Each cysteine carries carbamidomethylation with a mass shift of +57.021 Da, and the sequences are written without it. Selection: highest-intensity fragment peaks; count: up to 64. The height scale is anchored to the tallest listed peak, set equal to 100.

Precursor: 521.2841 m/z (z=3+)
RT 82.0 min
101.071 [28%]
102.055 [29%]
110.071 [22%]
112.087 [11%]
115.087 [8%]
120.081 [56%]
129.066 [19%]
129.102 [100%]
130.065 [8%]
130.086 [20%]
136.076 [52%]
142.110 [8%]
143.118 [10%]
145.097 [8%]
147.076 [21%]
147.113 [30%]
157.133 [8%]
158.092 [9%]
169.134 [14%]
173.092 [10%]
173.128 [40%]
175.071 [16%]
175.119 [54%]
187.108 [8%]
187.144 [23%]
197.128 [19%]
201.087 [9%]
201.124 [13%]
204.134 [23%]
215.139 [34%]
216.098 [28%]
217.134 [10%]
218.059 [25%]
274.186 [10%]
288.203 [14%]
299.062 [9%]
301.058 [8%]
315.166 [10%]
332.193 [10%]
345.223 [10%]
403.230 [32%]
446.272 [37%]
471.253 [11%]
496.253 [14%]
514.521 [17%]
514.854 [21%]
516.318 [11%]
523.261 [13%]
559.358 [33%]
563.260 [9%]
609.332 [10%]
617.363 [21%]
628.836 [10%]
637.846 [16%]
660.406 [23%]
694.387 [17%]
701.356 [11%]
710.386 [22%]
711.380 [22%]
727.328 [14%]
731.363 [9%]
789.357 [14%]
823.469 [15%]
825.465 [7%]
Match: SSLQREPFTIAQGK
Confidence: secure, 99%
Modifications: none | From protein: Protein DEK (DEK, P35659) | Organism: Homo sapiens | Measured neutral mass: 1560.830 Da | Residues the ladder does not order: Q4-E6, P7-F8
Fragment matches: 129.10 = y1-H2O+, 120.08 = immonium F, 403.23 = y4+, 147.11 = y1+, 102.06 = immonium E, 101.07 = immonium Q, 204.13 = y2+, 617.36 = y6+, 147.08 = a2+, 130.09 = y1-NH3+, 694.39 = y12++, 175.07 = b2+, 637.85 = y11++, 516.32 = y5+, 112.09 = immonium R-NH3, 701.36 = b6+, 332.19 = y3+, 315.17 = y3-NH3+, 628.84 = y11-H2O++, 187.11 = y2-NH3+

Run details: The sample was sourced from Homo sapiens. Conditions of this sample: strain: primary erythroid progenitor (CFU-E) cells; material: whole cell lysate; clinical group: healthy donor; treatment: unstimulated, growth factor deprived; method: label-free LC-MS/MS, Q Exactive. Tandem mass spectra were obtained by HCD.